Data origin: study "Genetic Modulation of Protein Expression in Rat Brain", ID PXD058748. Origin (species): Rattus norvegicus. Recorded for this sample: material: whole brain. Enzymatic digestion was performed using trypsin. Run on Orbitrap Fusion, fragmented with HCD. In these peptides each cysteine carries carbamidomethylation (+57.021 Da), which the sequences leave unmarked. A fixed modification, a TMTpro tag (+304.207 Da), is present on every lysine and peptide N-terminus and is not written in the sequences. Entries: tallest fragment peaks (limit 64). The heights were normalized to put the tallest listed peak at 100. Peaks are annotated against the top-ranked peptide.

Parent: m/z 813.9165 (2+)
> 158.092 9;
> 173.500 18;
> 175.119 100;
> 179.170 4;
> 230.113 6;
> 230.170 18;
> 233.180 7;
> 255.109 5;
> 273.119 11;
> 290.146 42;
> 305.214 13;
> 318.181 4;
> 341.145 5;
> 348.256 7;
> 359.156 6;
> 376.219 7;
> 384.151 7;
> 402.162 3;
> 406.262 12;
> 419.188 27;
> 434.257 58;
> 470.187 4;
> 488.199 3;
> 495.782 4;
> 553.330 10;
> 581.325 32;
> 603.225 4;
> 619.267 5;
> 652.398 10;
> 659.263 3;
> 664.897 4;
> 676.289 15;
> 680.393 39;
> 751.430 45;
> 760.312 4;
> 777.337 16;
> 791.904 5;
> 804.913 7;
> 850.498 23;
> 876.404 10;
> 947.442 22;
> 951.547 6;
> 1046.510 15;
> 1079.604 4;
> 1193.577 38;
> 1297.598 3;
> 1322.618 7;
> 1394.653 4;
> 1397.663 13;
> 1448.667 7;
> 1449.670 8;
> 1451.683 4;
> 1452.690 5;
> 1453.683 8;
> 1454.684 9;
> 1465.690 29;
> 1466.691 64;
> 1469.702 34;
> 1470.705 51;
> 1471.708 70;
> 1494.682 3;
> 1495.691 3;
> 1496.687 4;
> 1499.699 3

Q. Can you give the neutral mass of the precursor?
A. 1625.818 Da, i.e. (m/z − 1.00728) × 2.

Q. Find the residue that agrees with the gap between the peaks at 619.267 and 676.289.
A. The observed gap, 57.022, agrees with the residue mass of glycine (G), 57.021.

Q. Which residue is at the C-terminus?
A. Residue: arginine (R).

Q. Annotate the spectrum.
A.
| m/z | ion |
|---|---|
| 175.119 | y1 |
| 290.146 | y2 |
| 419.188 | y3 |
| 619.267 | y5 |
| 676.289 | y6 |
| 777.337 | y7 |
| 876.404 | y8 |
| 947.442 | y9 |
| 1046.510 | y10 |
| 1193.577 | y11 |
| 434.257 | b1 |
| 581.325 | b2 |
| 680.393 | b3 |
| 751.430 | b4 |
| 850.498 | b5 |
| 951.547 | b6 |
| 1079.604 | b8 |
| 158.092 | y1-NH3 |
| 273.119 | y2-NH3 |
| 402.162 | y3-NH3 |
| 659.263 | y6-NH3 |
| 760.312 | y7-NH3 |
| 406.262 | a1 |
| 553.330 | a2 |
| 652.398 | a3 |
| 804.913 | p-H2O++ |
| 230.113 | int TGA |
| 318.181 | int FVA |
| 359.156 | int TGAE |
| 305.214 | intact tag |

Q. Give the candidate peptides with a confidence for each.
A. EFVAVTGAEEDR (99%)

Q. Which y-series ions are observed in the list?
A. y1, y2, y3, y5, y6, y7, y8, y9, y10 and y11.

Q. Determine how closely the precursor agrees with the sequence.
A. The mass error is -2.3 ppm, as the calculated m/z is 813.9184.

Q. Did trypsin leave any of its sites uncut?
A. No missed cleavages.

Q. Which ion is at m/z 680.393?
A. For m/z 680.393, the assignment is b3: the first 3 residues (EFV), charge 1+.